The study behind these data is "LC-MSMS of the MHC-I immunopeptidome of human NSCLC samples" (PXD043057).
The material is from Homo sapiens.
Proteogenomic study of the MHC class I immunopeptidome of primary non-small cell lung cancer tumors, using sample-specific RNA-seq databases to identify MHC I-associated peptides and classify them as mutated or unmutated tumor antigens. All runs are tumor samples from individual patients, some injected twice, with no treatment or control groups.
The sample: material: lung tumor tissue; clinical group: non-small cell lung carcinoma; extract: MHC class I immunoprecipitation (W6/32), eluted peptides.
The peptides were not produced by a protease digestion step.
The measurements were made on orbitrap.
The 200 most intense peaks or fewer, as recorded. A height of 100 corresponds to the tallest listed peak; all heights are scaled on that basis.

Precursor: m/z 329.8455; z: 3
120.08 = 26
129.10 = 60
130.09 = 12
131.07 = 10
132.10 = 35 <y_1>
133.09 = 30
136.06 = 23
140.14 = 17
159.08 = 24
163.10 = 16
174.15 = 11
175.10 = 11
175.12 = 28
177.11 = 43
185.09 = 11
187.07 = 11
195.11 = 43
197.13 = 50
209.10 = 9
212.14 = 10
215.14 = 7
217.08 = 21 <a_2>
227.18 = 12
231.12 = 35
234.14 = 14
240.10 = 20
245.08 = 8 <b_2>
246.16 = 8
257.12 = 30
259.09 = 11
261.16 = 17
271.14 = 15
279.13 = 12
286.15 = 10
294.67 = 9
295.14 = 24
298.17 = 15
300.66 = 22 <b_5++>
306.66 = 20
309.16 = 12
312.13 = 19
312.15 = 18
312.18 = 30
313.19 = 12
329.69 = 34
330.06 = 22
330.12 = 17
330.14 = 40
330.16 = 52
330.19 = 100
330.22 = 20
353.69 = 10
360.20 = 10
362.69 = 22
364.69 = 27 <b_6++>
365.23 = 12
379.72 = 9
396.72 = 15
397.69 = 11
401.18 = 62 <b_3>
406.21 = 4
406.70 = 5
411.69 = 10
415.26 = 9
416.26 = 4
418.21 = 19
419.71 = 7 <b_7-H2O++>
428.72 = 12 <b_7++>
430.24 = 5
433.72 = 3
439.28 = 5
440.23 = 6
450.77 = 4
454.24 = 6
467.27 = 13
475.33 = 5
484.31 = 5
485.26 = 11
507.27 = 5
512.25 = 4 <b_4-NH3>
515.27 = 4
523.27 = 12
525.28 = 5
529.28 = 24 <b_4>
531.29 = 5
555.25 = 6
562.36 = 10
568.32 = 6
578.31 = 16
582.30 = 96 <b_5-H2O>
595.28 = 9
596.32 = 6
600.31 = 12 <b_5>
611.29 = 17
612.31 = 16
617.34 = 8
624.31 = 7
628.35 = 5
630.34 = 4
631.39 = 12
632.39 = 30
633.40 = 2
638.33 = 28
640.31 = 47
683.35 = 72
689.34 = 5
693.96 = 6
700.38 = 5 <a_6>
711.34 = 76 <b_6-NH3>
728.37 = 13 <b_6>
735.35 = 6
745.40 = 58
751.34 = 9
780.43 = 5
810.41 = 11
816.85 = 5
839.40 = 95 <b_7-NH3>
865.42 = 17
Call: DERKAQQL (confidence 98%)
Molecular formula: C40H70N14O15; Calculated mass: 986.5145 Da; Explained intensity: 23%; Backbone bonds with an ion: 6 of 7; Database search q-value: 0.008; Protein: Cytochrome c oxidase subunit 4 isoform 2, mitochondrial (COX4I2, Q96KJ9); Location: 137-144